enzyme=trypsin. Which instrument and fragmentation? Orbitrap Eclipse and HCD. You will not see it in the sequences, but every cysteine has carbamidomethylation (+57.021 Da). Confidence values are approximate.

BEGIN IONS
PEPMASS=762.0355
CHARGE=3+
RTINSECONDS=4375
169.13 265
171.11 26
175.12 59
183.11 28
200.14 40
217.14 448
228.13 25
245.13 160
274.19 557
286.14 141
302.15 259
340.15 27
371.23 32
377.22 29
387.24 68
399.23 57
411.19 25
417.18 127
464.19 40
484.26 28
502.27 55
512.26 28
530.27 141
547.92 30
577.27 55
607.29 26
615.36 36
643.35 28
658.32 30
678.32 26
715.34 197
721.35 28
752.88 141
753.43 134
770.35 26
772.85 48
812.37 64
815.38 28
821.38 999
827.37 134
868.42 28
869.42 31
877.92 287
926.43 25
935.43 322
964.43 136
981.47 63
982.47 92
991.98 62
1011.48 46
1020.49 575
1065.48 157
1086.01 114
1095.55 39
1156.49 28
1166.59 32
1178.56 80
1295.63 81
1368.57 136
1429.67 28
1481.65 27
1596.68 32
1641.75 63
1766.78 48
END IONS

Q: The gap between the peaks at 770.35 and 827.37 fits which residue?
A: That is a gap of 57.02, so it matches glycine (G) (residue mass 57.02).

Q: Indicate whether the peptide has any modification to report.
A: No, there is none to report.

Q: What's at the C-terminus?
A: Arginine, written R.

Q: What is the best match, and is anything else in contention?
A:
1. IMGLDLPDGGHLTHGYMSDVR [0.99]

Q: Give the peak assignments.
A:
175.12  y1
274.19  y2
607.29  y5
770.35  y6
827.37  y7
964.43  y8
1065.48  y9
1178.56  y10
658.32  y11^2
1429.67  y13
715.34  y13^2
772.85  y14^2
1641.75  y15
821.38  y15^2
877.92  y16^2
935.43  y17^2
991.98  y18^2
1020.49  y19^2
1086.01  y20^2
245.13  b2
302.15  b3
530.27  b5
643.35  b6
812.37  y15-H2O^2
926.43  y17-H2O^2
1011.48  y19-H2O^2
512.26  b5-H2O
217.14  a2
502.27  a5
615.36  a6
171.11  internal-GL
286.14  internal-GLD
399.23  internal-GLDL
417.18  internal-MGLD
464.19  internal-PDGGH
577.27  internal-PDGGHL